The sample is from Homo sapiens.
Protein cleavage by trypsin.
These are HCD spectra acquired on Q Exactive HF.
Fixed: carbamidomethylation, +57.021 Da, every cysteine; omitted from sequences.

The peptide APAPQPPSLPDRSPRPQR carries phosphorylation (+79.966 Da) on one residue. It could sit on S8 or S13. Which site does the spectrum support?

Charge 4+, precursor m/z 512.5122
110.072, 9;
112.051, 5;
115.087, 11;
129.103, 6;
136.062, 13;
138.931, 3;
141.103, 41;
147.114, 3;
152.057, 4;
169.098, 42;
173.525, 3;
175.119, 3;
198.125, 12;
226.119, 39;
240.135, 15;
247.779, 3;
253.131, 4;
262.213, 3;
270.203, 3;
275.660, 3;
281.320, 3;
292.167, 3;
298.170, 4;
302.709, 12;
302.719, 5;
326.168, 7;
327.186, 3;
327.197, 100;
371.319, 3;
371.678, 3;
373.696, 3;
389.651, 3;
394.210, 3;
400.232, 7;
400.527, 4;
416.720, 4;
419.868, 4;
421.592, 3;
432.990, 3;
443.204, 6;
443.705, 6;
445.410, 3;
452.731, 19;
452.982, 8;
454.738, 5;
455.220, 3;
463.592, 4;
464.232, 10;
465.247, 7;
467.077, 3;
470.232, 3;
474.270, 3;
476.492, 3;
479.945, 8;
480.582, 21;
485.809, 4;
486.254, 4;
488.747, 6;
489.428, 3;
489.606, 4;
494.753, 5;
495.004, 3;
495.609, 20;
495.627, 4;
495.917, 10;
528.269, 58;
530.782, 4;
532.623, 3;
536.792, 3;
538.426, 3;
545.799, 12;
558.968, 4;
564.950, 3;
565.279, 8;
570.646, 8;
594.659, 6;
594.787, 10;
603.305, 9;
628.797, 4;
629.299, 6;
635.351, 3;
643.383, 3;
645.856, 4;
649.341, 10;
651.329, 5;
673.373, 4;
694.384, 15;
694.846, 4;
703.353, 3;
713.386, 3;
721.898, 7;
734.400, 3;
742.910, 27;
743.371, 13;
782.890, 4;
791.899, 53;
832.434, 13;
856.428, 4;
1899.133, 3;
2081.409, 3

Site = S13; peptide = APAPQPPSLPDRS(+79.97)PRPQR. Placement on S13 fits y7^3 at 326.168, y7^2 at 488.747 and y9^2 at 594.787; placement on S8 does not.

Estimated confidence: very strong, 99%
Explained peaks:
* 327.197 = y5^2
* 528.269 = y13^3
* 791.899 = y13^2
* 169.098 = b2
* 141.103 = a2
* 226.119 = internal PQ
* 742.910 = y13-H3PO4^2
* 452.731 = y15^4
* 694.384 = y12-H3PO4^2
* 240.135 = b3
* 743.371 = y12^2
* 198.125 = internal PQ-CO
* 545.799 = y9-H3PO4^2
* 594.787 = y9^2
* 495.917 = y12^3
* 603.305 = y15^3
* 452.982 = y15^4 iso1
* 400.232 = y3
* 465.247 = b5
* 326.168 = y7^3
* 488.747 = y7^2
* 494.753 = y17^4
* 651.329 = y10^2
* 782.890 = y13-H2O^2
* 645.856 = y11-H3PO4^2
* 694.846 = y11^2
* 394.210 = internal PAPQ
* 495.004 = y17^4 iso1
* 175.119 = y1